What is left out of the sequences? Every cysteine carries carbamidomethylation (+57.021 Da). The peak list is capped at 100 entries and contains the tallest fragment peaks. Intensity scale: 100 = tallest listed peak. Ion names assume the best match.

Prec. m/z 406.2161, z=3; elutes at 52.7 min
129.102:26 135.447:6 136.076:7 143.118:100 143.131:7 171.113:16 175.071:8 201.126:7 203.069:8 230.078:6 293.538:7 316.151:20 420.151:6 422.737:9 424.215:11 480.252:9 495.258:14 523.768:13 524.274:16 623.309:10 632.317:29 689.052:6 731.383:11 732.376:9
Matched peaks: {"y3": 424.215, "y4": 495.258, "y5": 632.317, "y6": 731.383, "y7++": 422.737, "y8++": 480.252, "y9++": 523.768, "b2": 171.113, "y1-H2O": 129.102, "a2": 143.118, "internal SD-CO": 175.071, "internal SD": 203.069, "internal SDL": 316.151, "imm(Y)": 136.076, "y9++ isotope": 524.274}
Best match: AVSDLVHAYNK (99%)
Modifications: none; Chemical formula: C54H85N15O17; Theoretical neutral mass: 1215.6248 Da; Bond coverage: 7 of 10; Species: Hypsibius exemplaris; Measured neutral mass: 1215.626 Da

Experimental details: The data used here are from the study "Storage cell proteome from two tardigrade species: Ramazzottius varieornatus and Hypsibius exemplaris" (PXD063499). Organisms in this study: Ramazzottius varieornatus and Hypsibius exemplaris. Experimental condition: material: storage cells; treatment: starved 48 h. The enzyme used for digestion was trypsin. Tandem mass spectra were obtained on Orbitrap Exploris 480 by means of HCD fragmentation.